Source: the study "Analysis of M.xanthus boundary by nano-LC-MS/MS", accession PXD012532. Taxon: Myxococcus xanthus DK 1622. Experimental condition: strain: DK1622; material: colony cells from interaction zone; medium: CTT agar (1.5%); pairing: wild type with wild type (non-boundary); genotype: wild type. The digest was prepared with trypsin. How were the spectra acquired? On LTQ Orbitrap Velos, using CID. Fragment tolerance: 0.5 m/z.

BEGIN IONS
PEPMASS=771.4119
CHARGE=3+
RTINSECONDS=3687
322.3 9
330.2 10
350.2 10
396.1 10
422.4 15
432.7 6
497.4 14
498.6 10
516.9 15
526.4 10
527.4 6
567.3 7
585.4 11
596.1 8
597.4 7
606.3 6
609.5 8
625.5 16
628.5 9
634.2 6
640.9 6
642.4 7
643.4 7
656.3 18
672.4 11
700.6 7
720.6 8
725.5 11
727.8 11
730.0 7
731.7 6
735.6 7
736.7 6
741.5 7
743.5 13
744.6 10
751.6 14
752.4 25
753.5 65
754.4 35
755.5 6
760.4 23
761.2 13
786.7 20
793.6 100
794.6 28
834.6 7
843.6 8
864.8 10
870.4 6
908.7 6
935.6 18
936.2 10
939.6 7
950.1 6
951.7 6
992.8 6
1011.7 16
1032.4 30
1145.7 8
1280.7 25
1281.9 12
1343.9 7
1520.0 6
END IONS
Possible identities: {"DDVLGQLNRPATPAAPAQPAGPR": "99%"}
Formula: C99H162N32O32
Mass error: +4.6 ppm
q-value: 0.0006
Species: Myxococcus xanthus
Neutral mass: 2311.214 Da
Residues whose order the peaks leave open: D1-V3, L4-Q6, N8-R9, P10-A11, P16-A17, P19-R23
What each peak is: 497.4 [y5], 625.5 [y6], 793.6 [y8], 864.8 [y9], 935.6 [y10], 516.9 [y11(2+)], 567.3 [y12(2+)], 786.7 [y16(2+)], 330.2 [b3], 628.5 [b6], 741.5 [b7], 1011.7 [b9], 1280.7 [b12], 640.9 [b12(2+)], 1520.0 [b15], 760.4 [b15(2+)], 908.7 [b18(2+)], 642.4 [y14-H2O(2+)], 720.6 [y15-H2O(2+)], 751.6 [b15-H2O(2+)], 794.6 [y8+i], 1281.9 [b12+i]